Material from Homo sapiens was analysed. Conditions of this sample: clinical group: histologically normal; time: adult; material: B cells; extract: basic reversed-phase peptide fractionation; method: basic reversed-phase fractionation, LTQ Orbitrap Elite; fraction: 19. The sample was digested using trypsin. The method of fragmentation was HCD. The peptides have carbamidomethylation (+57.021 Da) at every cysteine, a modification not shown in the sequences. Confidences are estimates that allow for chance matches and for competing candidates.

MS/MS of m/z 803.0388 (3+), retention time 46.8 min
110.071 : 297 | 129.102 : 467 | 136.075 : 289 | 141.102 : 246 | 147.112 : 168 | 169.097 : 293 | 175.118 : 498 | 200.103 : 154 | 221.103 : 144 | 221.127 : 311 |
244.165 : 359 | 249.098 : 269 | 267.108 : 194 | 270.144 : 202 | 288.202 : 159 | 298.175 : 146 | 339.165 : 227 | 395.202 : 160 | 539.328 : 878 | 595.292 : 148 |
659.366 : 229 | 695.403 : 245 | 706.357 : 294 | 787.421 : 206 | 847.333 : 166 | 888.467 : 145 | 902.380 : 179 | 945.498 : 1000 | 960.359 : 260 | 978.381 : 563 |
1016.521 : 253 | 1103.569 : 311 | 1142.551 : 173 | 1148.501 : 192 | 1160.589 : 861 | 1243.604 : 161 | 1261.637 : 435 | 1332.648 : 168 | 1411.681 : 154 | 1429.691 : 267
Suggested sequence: NN(deam)DKTDTGMPATGSAGTQEELLR
Certainty: 65%
Runners-up: N(deam)NDKTDTGMPATGSAGTQEELLR - 35%
Positional isomers that this scan does not fully resolve.
Protein match: [F-actin]-monooxygenase MICAL1 (MICAL1, Q8TDZ2)
Position in protein: 494-516
Taxon: Homo sapiens
Observed mass: 2406.095 Da
Explained peaks (top candidate): 175.118 [y1], 288.202 [y2], 659.366 [y5], 787.421 [y6], 888.467 [y7], 945.498 [y8], 1016.521 [y9], 1103.569 [y10], 1160.589 [y11], 1261.637 [y12], 847.333 [b8], 978.381 [b9], 1243.604 [y12-H2O], 706.357 [y14-H2O++], 960.359 [b9-H2O], 141.102 [int. PA-CO], 169.097 [int. PA], 270.144 [int. PAT]